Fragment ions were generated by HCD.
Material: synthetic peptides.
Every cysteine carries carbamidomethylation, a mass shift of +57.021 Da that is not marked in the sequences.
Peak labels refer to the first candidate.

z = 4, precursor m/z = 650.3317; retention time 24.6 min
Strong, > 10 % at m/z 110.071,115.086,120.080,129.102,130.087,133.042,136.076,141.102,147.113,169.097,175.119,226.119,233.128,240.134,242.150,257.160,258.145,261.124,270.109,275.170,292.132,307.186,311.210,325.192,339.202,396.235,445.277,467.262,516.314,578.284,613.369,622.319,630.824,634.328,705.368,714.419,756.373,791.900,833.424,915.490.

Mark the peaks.
129.102 -> y1-H2O; 130.087 -> y1-NH3; 136.076 -> imm(Y); 141.102 -> a2; 147.113 -> y1; 169.097 -> b2; 226.119 -> int(QP); 233.128 -> int(PY-CO); 240.134 -> b3; 242.150 -> int(LQ); 257.160 -> y2-H2O; 258.145 -> y2-NH3; 261.124 -> int(PY); 275.170 -> y2; 307.186 -> y6^2; 339.202 -> int(PAGL); 396.235 -> b4; 445.277 -> y4; 467.262 -> int(PAGLQ); 516.314 -> y5; 613.369 -> y6; 622.319 -> b12-NH3^2; 630.824 -> b12^2; 634.328 -> int(PARPPD); 705.368 -> b7; 714.419 -> y7; 833.424 -> b8; 915.490 -> y9

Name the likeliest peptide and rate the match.
APARPPDQKGNQPYYSNTPAGLQK - very strong

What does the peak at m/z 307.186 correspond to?
The m/z 307.186 peak is y6^2, meaning the last 6 residues (PAGLQK), charge 2+.